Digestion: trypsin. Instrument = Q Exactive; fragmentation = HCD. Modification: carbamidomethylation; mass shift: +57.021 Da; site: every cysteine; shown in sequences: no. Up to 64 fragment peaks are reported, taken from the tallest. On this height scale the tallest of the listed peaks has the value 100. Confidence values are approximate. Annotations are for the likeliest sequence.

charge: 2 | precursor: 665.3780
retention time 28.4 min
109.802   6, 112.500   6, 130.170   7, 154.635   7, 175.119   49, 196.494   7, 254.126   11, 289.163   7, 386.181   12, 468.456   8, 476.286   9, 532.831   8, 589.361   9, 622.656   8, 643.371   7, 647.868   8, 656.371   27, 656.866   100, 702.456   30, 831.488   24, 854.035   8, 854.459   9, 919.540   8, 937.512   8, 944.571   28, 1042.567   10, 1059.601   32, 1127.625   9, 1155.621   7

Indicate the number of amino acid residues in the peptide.
11 amino acid residues.

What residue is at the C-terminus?
Arginine, R.

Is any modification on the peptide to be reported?
The answer is no.

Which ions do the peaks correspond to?
y1 at 175.119 | b2-NH3 at 254.126 | b3 at 386.181 | y4 at 476.286 | y5 at 589.361 | p-H2O²⁺ at 656.371 | p-NH3²⁺ at 656.866 | y6 at 702.456 | y7 at 831.488 | b7 at 854.459 | b8-H2O at 937.512 | y8 at 944.571 | b9 at 1042.567 | y9 at 1059.601 | b10 at 1155.621

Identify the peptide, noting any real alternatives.
NRDIELLTSIR
ID confidence: 99%

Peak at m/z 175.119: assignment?
m/z 175.119: y1, the last residue (R), charge 1+.